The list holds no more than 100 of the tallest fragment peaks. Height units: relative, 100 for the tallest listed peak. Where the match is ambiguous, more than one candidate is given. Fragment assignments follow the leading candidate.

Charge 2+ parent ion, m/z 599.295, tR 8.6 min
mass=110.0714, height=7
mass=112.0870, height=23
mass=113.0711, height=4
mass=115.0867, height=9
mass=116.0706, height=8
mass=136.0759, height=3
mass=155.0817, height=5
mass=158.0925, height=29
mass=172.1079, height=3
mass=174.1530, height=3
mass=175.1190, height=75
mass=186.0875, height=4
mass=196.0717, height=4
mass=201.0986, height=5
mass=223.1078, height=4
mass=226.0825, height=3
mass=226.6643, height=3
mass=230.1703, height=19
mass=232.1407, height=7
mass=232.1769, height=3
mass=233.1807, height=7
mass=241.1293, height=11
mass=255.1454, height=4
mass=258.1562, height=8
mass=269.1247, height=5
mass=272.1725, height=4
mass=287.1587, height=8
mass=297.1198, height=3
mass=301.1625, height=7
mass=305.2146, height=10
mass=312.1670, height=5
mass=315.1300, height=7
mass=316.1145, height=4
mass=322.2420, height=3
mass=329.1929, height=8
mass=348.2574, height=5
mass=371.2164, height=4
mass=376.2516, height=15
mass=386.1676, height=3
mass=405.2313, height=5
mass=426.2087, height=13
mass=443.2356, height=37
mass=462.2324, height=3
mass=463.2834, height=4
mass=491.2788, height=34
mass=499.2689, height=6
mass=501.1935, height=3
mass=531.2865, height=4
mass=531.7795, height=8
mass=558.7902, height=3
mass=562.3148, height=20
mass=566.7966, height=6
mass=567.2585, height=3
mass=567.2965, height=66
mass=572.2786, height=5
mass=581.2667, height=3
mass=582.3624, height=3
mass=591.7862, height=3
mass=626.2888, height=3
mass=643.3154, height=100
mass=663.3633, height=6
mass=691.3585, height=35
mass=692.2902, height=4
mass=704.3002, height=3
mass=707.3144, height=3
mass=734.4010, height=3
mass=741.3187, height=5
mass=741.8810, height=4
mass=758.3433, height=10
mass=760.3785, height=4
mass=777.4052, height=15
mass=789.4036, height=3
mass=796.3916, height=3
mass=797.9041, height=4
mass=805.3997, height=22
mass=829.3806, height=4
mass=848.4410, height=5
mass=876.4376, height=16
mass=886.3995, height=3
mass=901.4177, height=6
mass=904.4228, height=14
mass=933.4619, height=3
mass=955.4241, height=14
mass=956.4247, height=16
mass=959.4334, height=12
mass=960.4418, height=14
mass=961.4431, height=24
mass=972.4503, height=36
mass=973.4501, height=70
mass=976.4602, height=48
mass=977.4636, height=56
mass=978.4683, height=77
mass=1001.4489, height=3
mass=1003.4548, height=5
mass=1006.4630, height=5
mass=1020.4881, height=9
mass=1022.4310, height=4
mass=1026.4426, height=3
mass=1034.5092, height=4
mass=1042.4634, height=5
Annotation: y1 175.1190 | y6 707.3144 | b1 376.2516 | b2 491.2788 | b3 562.3148 | b4 691.3585 | b5 805.3997 | b6 876.4376 | y1-NH3 158.0925 | y2-CH4SO 258.1562 | y3-CH4SO 329.1929 | y4-CH4SO 443.2356 | y5-CH4SO 572.2786 | y6-CH4SO 643.3154 | y7-CH4SO 758.3433 | a1 348.2574 | a2 463.2834 | a4 663.3633 | a5 777.4052 | a6 848.4410 | precursor-CH4SO 2+ 567.2965 | internal AEN-H2O 297.1198 | internal AEN 315.1300 | internal DAE 316.1145 | internal AENA 386.1676 | Imm-R-NH3 112.0870 | intact tag 305.2146
Possible sequences:
1. (+304.21)-ADAENAM(+15.99)R	confident, 99%
Modifications: a TMTpro tag on the N-terminus and oxidation on M7; Elemental formula: C41[13C]7H81N13[15N]2O18S; Explained intensity: 45%; Bond coverage: 7 of 7; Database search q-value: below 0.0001; Precursor neutral mass: 1196.575 Da

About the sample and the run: Sample: Homo sapiens. Recorded for this sample: strain: LNCaP; material: nuclear lysate. The digest was prepared with trypsin. Instrument: Orbitrap Exploris 480; fragmentation: HCD.